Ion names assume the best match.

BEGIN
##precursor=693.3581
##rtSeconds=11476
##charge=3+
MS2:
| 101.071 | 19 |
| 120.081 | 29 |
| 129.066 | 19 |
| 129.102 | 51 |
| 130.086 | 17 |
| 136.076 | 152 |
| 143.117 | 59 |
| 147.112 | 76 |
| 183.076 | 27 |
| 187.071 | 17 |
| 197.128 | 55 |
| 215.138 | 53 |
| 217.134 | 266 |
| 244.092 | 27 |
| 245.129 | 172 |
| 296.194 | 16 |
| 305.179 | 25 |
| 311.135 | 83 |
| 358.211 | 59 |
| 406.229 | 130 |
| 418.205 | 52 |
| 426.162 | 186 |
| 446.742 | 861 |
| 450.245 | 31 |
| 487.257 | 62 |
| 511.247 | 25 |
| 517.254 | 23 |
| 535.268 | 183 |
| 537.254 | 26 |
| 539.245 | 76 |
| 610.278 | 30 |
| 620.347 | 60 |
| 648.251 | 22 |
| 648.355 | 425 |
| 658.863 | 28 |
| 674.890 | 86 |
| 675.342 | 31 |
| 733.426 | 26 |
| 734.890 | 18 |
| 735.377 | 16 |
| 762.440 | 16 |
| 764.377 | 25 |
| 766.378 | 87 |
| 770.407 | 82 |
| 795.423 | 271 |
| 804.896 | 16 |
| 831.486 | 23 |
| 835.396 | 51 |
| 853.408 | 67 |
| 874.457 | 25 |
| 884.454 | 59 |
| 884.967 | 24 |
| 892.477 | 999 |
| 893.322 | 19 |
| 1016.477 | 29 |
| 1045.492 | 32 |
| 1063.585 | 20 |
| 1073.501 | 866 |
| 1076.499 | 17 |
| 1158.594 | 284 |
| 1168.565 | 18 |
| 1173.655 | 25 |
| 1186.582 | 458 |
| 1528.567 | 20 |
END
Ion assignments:
147.112,y1 +K
305.179,y3 +SA
406.229,y4 +T
535.268,y5 +E
648.355,y6 +I
795.423,y7 +F
892.477,y8 +P
446.742,y8++
734.890,y13++
770.407,y14++ +A
884.454,y16++ +DL
183.076,b2 +(pyro)-QA
311.135,b3 +Q
426.162,b4 +D
539.245,b5 +L
610.278,b6 +A
766.378,b7 +R
853.408,b8 +S
1016.477,b9 +Y
1073.501,b10 +G
537.254,b10++
1186.582,b11 +I
129.102,y1-H2O
130.086,y1-NH3
517.254,y5-H2O
874.457,y8-H2O
835.396,b8-H2O
418.205,b8-H2O++
1168.565,b11-H2O
511.247,a5
1158.594,a11
217.134,internal PF-CO
244.092,internal QD
245.129,internal PF
358.211,internal IPF
487.257,internal PFIE
101.071,Imm-Q
120.081,Imm-F
136.076,Imm-Y
Peptide: (pyro)-QAQDLARSYGIPFIETSAK
Estimated confidence: 99%
PTMs: cyclisation to pyroglutamate on the N-terminus; Molecular formula: C93H144N24O30; Theoretical neutral mass: 2077.0480 Da; Mass error: +2.1 ppm; Species: Homo sapiens; Measured neutral mass: 2077.052 Da

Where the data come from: Sample source (organism): Homo sapiens. Sample details: material: colorectal tissue, microdissected cells (FFPE); clinical group: adenoma. Digestion protease: trypsin. Spectra were acquired by HCD fragmentation.